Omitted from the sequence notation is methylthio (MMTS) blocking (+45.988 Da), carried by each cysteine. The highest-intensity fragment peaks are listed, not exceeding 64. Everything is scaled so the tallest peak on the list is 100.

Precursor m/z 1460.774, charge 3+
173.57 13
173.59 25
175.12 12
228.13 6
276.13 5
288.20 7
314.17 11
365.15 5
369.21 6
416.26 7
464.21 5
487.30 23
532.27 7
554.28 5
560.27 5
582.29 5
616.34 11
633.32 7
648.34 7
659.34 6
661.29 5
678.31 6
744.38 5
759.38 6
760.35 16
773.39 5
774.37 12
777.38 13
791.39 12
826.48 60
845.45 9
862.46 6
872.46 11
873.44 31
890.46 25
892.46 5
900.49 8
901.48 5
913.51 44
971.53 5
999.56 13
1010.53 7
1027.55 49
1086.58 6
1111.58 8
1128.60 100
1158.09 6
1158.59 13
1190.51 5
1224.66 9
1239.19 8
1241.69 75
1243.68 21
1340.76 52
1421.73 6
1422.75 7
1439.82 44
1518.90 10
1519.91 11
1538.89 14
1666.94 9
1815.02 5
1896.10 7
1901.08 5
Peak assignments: y(1) at 175.12, y(2) at 288.20, y(3) at 416.26, y(4) at 487.30, y(5) at 616.34, y(7) at 826.48, y(8) at 913.51, y(9) at 1027.55, y(10) at 1128.60, y(11) at 1241.69, y(12) at 1340.76, y(13) at 1439.82, y(14) at 1538.89, y(15) at 1666.94, b(3) at 314.17, b(7) at 791.39, b(8) at 890.46, b(10) at 1086.58, b(13) at 1421.73, y(9)-NH3 at 1010.53, y(10)-NH3 at 1111.58, y(11)-NH3 at 1224.66, b(7)-NH3 at 774.37, b(8)-H2O at 872.46, b(8)-NH3 at 873.44, a(8) at 862.46, internal-LN at 228.13, internal-FQ at 276.13, internal-NSY at 365.15, internal-PVTA at 369.21, internal-NSYV at 464.21, internal-PLVED at 554.28, b(13) 13C at 1422.75
Putative IDs:
  LAELNSYVPVTAYTGPLVEDFLSSFQVVVLTNSPLEAQLR 99%
PTMs: none
Formula: C201H315N47O62
Calculated mass: 4379.2941 Da
Bonds covered: 19 of 39
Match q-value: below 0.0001
From protein: Ubiquitin-like modifier-activating enzyme 1 (Uba1, Q02053)
Residues: 135-174
Measured neutral mass: 4379.300 Da
Order not fixed by the main ion series: L1-E3, L4-Y7, P9-V10, T11-Y13, T14-F25, P34-L35

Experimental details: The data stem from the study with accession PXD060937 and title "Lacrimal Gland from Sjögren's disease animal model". Sample: Mus musculus. Sample details: material: lacrimal gland; strain: NOR/LtJ (NOD-derived); health: Sjögren's disease model (dry eye); time: 38 weeks of age; extract: urea lysate, S-Trap tryptic digest. Proteolysis: trypsin. The measurements used Orbitrap Fusion ETD as the mass spectrometer and HCD for fragmentation.